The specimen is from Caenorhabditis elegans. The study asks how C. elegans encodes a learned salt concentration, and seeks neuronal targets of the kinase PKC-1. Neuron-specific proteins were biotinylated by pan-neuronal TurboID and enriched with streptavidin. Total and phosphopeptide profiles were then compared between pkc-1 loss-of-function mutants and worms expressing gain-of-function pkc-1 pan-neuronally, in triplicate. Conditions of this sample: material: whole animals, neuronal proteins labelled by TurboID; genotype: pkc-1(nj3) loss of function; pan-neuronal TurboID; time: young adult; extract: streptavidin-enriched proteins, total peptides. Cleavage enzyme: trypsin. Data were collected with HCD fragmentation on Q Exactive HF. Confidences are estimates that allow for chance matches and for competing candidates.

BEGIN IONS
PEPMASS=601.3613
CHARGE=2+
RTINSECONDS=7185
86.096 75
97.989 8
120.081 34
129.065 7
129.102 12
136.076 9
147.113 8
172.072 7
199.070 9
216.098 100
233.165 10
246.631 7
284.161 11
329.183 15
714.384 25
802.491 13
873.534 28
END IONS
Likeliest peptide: TNLASTLLQLK
Reliability: 0.90
Modifications: none | Explained intensity: 66% | Bonds covered: 3 of 10 | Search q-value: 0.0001 | Species: Caenorhabditis elegans | Precursor neutral mass: 1200.708 Da | Order not fixed by the main ion series: T1-N2, A4-L10
Annotated peaks:
mz,ion
216.098,b2
86.096,Imm-L/I
873.534,y8
329.183,b3
129.102,y1-H2O
199.070,b2-NH3
147.113,y1